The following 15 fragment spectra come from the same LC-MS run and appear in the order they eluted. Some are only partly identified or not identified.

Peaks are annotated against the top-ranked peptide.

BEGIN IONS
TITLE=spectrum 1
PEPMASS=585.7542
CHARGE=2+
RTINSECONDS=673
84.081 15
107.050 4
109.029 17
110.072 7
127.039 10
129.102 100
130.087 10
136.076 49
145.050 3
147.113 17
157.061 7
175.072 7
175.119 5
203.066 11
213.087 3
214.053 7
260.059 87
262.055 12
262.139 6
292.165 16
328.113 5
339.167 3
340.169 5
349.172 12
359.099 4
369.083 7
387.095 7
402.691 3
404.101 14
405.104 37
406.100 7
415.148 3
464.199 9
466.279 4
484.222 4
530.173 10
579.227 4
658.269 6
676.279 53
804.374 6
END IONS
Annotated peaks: y1 147.113, y2 262.139, y3 349.172, y4 464.199, y5 579.227, y6 676.279, y7 804.374, y7++ 402.691, y8++ 484.222, b2 203.066, y1-H2O 129.102, y1-NH3 130.087, y6-H2O 658.269, a2 175.072, PDD internal 328.113, PDDS internal 415.148, PDDSD internal 530.173, immonium K-NH3 84.081, immonium Y 136.076
Matches:
* SDYKPDDSDK as its M+1 isotope | very strong, 99%

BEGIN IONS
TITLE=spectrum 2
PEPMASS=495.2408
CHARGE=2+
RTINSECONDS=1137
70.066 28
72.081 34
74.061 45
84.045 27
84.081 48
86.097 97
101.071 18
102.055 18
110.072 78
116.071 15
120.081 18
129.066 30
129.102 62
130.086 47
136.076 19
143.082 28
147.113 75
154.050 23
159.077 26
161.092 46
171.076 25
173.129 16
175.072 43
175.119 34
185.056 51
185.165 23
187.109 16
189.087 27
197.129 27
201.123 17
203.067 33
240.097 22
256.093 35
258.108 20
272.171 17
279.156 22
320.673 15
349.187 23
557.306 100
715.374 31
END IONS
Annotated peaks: y1 175.119, y2 272.171, y5 557.306, y5++ 279.156, y7 715.374, b2 203.067, y6-H2O++ 320.673, y7-H2O++ 349.187, b2-H2O 185.056, b3-H2O 256.093, a2 175.072, immonium P 70.066, immonium T 74.061
Matches:
* DSAGTPSTPR as its M+1 isotope | very strong, 99%

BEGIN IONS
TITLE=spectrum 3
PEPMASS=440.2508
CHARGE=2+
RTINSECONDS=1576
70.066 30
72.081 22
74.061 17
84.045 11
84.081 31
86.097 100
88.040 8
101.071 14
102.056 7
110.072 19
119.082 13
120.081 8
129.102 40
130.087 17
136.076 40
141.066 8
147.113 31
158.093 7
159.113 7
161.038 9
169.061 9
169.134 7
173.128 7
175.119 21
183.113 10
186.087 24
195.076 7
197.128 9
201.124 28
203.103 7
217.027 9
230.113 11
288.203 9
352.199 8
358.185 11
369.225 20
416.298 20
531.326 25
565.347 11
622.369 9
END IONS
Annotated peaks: y1 175.119, y3 369.225, y5 565.347, y6 622.369, b2 186.087, y3-NH3 352.199, b2-NH3 169.061, a2 158.093, immonium P 70.066, immonium V 72.081
Matches:
* ANAGPVPPR as its M+1 isotope | strong, 90%

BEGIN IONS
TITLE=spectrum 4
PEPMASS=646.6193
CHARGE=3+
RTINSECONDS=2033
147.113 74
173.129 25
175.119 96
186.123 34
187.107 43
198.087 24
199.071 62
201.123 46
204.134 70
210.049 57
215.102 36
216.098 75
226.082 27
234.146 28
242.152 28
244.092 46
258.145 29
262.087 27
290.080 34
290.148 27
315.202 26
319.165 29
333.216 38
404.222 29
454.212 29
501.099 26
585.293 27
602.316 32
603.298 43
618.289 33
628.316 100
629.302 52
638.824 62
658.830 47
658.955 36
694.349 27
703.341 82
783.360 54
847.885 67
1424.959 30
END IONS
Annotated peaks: y1 147.113, y2 333.216, y9++ 603.298, y10++ 638.824, y11++ 703.341, y12++ 783.360, y13++ 847.885, b2 244.092, y2-H2O 315.202, y11-H2O++ 694.349, b2-H2O 226.082, a2 216.098
Matches:
* NEEC[+57.0215]EAEEERLSEK[+58.0055]K | moderate, 70%
* NEEC[+57.0215]EAEEERLSEKK[+58.0055] | very weak, 5%
Positional isomers that this scan does not fully resolve.

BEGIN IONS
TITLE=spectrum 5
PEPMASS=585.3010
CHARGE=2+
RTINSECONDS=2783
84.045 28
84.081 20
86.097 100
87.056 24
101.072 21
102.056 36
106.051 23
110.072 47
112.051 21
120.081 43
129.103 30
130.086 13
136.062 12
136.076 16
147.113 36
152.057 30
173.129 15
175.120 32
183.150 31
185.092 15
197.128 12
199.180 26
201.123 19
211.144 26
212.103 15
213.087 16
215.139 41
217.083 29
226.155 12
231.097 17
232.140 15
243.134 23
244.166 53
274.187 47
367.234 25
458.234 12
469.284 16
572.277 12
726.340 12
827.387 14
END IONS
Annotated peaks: y1 147.113, y7 726.340, y8 827.387, b2 243.134, y1-H2O 129.103, y1-NH3 130.086, a1 102.056, a2 215.139, immonium E-H2O 84.045, immonium K-NH3 84.081, immonium L/I 86.097, immonium N 87.056, immonium F 120.081
Matches:
* EIVTSSSNGFK as its M+1 isotope | moderate, 70%

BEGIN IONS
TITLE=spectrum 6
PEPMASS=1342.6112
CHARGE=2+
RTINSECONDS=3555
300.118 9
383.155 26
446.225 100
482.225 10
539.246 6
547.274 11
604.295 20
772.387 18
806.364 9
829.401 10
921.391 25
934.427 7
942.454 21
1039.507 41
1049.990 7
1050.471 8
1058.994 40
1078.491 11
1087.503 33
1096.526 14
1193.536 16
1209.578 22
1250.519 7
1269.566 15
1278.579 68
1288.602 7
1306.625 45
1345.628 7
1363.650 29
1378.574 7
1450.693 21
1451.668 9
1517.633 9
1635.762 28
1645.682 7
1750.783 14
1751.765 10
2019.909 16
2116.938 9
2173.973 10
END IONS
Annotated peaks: y4 446.225, y5 547.274, y6 604.295, y8 772.387, y9 829.401, y10 942.454, y11 1039.507, y12 1096.526, y13 1209.578, y14 1306.625, y15 1363.650, y16 1450.693, y18 1635.762, y19 1750.783, y22 2019.909, y23++ 1058.994, y24 2173.973, y24++ 1087.503, y26++ 1193.536, y28++ 1278.579, b11 934.427, b16 1378.574, y14-H2O 1288.602, y15-H2O 1345.628, y23-H2O++ 1049.990, y23-NH3++ 1050.471, y24-H2O++ 1078.491, y28-H2O++ 1269.566, P[+15.9949]GE internal 300.118, P[+15.9949]GPD internal 383.155, PP[+15.9949]GVD internal 482.225, PP[+15.9949]GVDG internal 539.246
Matches:
* GAP[+15.9949]GPDGPP[+15.9949]GVDGQSGPP[+15.9949]GPP[+15.9949]GPAGTP[+15.9949]GEK | moderate, 70%

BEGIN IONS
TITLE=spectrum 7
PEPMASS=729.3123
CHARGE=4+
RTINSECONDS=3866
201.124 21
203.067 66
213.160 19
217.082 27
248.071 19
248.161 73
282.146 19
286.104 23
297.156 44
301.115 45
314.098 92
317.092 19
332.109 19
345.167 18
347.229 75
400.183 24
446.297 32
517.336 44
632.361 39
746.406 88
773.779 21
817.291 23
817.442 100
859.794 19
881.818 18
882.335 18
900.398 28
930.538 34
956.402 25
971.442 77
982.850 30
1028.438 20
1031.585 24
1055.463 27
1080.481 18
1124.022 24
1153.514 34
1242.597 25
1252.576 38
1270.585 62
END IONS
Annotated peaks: y2 248.161, y3 347.229, y4 446.297, y5 517.336, y6 632.361, y7 746.406, y8 817.442, y10 1031.585, y21++ 1124.022, b2 203.067, b3 332.109, b16++ 859.794, b3-H2O 314.098, b18-H2O++ 982.850, VT internal 201.124, SE internal 217.082, SC[+57.0215] internal 248.071, AND internal 301.115, NDAV internal 400.183
Matches:
* DSESSC[+57.0215]SSDGSHTHEDYTLANDAVVTK as its M+2 isotope | very strong, 99%

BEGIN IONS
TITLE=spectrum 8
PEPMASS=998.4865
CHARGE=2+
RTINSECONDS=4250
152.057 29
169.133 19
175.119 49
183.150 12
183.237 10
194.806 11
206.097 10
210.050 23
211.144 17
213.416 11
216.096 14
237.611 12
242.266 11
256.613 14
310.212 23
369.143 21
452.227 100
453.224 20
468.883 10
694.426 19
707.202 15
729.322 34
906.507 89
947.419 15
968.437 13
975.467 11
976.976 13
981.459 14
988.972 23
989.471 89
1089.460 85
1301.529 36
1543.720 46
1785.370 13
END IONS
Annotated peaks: y1 175.119, y3 452.227, y9 1089.460, y11 1301.529, y12++ 729.322, b3 310.212, b6 694.426, b8 906.507, b14 1543.720, a2 169.133, prec-H2O++ 988.972, prec-NH3++ 989.471, PL-CO internal 183.150, PL internal 211.144
Matches:
* VPLVERPDGTYSNDYNR as its M+1 isotope | strong, 90%

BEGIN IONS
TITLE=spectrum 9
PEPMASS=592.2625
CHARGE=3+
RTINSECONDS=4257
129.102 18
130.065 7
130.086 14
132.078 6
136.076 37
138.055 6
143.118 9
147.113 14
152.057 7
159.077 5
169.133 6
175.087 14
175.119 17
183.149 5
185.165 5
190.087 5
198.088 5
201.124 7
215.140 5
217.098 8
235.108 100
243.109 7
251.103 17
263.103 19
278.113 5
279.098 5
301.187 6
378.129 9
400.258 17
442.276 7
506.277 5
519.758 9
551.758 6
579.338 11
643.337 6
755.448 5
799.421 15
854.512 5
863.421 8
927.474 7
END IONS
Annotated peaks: y1 175.119, y4 506.277, y5 643.337, y7 863.421, b2 263.103, b3 378.129, y4-CH4SO 442.276, y5-CH4SO 579.338, y7-CH4SO 799.421, y9-NH3++ 551.758, a2 235.108, NQ internal 243.109, DY-CO internal 251.103, YN internal 278.113, DY internal 279.098, immonium Y 136.076
Matches:
* DFDYNQQGYHAIM[+15.9949]R as its M+1 isotope | strong, 85%

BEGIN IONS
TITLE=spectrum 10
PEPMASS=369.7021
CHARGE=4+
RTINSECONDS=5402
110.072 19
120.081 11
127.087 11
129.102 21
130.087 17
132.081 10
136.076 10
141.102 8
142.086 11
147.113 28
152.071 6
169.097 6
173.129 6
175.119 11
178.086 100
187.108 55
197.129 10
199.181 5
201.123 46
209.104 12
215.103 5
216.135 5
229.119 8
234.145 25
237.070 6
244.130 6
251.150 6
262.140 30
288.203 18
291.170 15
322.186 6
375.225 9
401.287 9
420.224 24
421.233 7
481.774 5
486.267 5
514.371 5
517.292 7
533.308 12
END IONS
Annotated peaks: y1 147.113, y2 262.140, y3 375.225, y8++ 481.774, y9++ 517.292, y11+++ 421.233, b2 215.103, y1-H2O 129.102, y1-NH3 130.087, y2-H2O 244.130, a2 187.108, LAH internal 322.186, immonium H 110.072
Matches:
* DVDLAHIHTVIN[+0.9840]K | very strong, 99%

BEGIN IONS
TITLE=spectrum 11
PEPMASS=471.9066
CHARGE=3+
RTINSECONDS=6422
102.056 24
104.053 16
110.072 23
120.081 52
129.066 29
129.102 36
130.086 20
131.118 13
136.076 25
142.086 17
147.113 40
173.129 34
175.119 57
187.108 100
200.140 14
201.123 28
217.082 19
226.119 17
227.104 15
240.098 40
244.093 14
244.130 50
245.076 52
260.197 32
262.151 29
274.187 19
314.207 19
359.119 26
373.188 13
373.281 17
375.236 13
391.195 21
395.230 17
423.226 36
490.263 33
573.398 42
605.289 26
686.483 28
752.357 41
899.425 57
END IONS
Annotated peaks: y1 175.119, y2 262.151, y3 391.195, y4 490.263, y5 605.289, y6 752.357, y7 899.425, b2 201.123, a2 173.129, immonium E 102.056, immonium F 120.081
Matches:
* LSAGK[+58.0055]FFDVESR | moderate, 70%

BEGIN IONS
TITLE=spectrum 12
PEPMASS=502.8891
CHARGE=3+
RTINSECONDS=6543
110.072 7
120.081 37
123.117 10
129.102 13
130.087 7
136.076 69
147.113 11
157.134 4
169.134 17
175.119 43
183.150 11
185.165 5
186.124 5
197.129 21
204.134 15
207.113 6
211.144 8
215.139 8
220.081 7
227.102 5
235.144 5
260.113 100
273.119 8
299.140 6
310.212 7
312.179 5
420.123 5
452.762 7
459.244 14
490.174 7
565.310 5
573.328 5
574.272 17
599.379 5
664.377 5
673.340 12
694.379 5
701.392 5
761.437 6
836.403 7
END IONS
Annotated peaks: y1 175.119, y2 312.179, y3 459.244, y4 574.272, y5 673.340, y6 836.403, b3-NH3 420.123, b4-H2O 490.174, immonium H 110.072, immonium F 120.081, immonium Y 136.076
Matches:
* Q[+0.9840]C[+57.0215]FAYYVDFHR | strong, 85%

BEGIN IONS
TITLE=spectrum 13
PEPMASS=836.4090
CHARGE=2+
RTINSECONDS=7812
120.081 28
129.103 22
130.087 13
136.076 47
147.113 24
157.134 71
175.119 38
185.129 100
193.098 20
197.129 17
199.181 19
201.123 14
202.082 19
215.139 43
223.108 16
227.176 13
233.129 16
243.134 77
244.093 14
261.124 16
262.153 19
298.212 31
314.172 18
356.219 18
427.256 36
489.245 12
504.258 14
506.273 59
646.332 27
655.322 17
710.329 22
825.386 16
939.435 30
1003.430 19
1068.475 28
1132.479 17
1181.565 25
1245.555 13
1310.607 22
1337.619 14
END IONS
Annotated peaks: y1 175.119, y2 262.153, y4 506.273, y8 1003.430, y9 1132.479, y10 1245.555, b2 185.129, b3 298.212, b4 427.256, y4-NH3 489.245, a2 157.134, II-CO internal 199.181, IE-CO internal 215.139, II internal 227.176, IE internal 243.134, EN internal 244.093, IIE internal 356.219, immonium F 120.081, immonium Y 136.076
Matches:
* AIIELENYGM[+31.9898]PFSR | strong, 85%

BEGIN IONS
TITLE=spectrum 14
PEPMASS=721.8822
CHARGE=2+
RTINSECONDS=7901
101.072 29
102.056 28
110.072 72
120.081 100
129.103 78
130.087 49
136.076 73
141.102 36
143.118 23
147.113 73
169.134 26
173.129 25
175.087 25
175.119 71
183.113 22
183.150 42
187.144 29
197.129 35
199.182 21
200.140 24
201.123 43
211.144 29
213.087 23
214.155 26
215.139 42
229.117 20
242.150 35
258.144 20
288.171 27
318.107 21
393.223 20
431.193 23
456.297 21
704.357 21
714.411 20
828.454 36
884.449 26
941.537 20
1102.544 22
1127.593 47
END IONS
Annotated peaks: y1 175.119, y3 393.223, y6 714.411, y7 828.454, y8 941.537, y10 1127.593, b3 431.193, a2 288.171, immonium H 110.072, immonium F 120.081
Matches:
* LW[+15.9949]DALNHAIFAR | moderate, 75%

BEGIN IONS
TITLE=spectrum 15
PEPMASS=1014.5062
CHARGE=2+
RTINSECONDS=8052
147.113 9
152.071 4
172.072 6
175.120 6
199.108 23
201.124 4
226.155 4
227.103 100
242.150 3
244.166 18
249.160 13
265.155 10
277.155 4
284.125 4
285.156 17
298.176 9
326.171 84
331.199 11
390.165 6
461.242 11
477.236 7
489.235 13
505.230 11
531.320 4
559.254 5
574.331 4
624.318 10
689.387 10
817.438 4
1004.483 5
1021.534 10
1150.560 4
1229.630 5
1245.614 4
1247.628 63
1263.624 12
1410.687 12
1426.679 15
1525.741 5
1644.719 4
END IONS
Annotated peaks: y1 147.113, y2 244.166, y3 331.199, y5 531.320, y7 689.387, y8 817.438, y10 1021.534, y12 1247.628, y12++ 624.318, y13 1410.687, b2 277.155, y2-H2O 226.155, y12-H2O 1229.630, a2 249.160, PEG internal 284.125, LSP internal 298.176, YPE internal 390.165, EVYP internal 489.235, P[+15.9949]EVY internal 505.230, PEGFQ internal 559.254
Matches:
* YLP[+15.9949]EVYPEGFQGTSLSPK | weak, 55%

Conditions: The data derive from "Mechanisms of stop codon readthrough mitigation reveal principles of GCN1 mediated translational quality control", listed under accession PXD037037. Species listed for the study: Caenorhabditis elegans and Homo sapiens. Proteolysis was carried out with trypsin. Spectra from Q Exactive HF, fragmentation method HCD.